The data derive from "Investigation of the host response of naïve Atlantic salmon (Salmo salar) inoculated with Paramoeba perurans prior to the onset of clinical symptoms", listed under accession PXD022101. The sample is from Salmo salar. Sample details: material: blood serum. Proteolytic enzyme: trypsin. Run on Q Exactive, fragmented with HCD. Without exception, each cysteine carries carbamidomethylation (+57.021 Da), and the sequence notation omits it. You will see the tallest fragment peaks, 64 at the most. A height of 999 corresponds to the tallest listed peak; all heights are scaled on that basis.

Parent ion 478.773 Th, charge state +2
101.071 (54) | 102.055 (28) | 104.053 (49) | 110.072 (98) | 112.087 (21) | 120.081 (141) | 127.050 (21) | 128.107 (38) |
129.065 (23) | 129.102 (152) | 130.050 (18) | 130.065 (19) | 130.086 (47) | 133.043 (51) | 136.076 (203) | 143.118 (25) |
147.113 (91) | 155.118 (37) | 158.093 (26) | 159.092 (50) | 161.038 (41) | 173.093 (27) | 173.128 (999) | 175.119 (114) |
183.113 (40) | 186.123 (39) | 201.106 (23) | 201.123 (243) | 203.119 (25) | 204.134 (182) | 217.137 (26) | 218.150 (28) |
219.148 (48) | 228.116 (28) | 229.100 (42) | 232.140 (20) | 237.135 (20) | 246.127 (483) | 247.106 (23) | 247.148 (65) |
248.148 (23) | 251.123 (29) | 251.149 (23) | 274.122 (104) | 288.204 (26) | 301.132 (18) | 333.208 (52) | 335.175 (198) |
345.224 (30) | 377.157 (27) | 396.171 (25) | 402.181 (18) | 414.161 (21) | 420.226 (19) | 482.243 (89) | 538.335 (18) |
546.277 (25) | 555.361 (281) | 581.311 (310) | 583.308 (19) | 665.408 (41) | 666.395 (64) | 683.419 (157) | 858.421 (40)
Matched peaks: 246.127 (a2), 555.361 (y5), 683.419 (y6), 175.119 (y1), 274.122 (b2), 666.395 (y6-NH3), 101.071 (Imm-Q), 133.043 (a1), 345.224 (y3), 288.204 (y2), 158.093 (y1-NH3), 112.087 (Imm-R-NH3), 402.181 (b3), 538.335 (y5-NH3)
Ranking:
* CIQPLGLR	0.99
Modified residues: only the fixed ones
Formula: C41H73N13O11S
Monoisotopic mass: 955.5273 Da
Explained intensity: 27%
Bond coverage: 5 of 7
Observed mass: 955.531 Da